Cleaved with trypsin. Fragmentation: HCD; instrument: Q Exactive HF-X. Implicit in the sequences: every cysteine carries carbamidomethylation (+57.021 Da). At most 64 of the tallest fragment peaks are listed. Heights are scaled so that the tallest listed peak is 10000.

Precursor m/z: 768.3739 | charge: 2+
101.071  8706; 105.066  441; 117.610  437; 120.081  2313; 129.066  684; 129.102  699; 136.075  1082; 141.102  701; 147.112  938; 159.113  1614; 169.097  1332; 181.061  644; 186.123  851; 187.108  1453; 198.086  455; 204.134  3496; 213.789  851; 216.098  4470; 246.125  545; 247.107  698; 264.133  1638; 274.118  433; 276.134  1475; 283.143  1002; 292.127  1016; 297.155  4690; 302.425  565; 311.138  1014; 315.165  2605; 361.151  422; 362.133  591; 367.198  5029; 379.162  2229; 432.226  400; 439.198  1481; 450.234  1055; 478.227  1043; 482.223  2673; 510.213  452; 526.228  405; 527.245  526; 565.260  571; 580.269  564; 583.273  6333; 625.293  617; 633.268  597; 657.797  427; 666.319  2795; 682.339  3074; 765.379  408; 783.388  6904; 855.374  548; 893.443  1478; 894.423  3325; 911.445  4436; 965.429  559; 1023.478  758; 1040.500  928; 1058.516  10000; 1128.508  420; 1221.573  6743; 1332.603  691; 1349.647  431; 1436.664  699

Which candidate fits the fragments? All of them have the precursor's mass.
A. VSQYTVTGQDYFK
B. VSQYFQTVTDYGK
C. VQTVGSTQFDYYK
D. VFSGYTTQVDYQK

VSQYFQTVTDYGK, candidate B.

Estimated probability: 99%
Interpreted peaks: 147.112 y1 +K | 204.134 y2 +G | 367.198 y3 +Y | 482.223 y4 +D | 583.273 y5 +T | 682.339 y6 +V | 783.388 y7 +T | 911.445 y8 +Q | 1058.516 y9 +F | 1221.573 y10 +Y | 1349.647 y11 +Q | 1436.664 y12 +S | 187.108 b2 +VS | 315.165 b3 +Q | 478.227 b4 +Y | 625.293 b5 +F | 1332.603 b11 | 129.102 y1-H2O | 186.123 y2-H2O | 565.260 y5-H2O | 765.379 y7-H2O | 893.443 y8-H2O | 894.423 y8-NH3 | 1040.500 y9-H2O | 666.319 y11-H2O^2 | 169.097 b2-H2O | 297.155 b3-H2O | 159.113 a2 | 450.234 a4 | 198.086 internal-SQ-H2O | 216.098 internal-SQ | 264.133 internal-QY-CO | 276.134 internal-FQ | 283.143 internal-YF-CO | 292.127 internal-QY | 311.138 internal-YF | 361.151 internal-SQY-H2O | 379.162 internal-SQY | 439.198 internal-QYF | 526.228 internal-SQYF | 101.071 imm(Q) | 120.081 imm(F) | 136.075 imm(Y)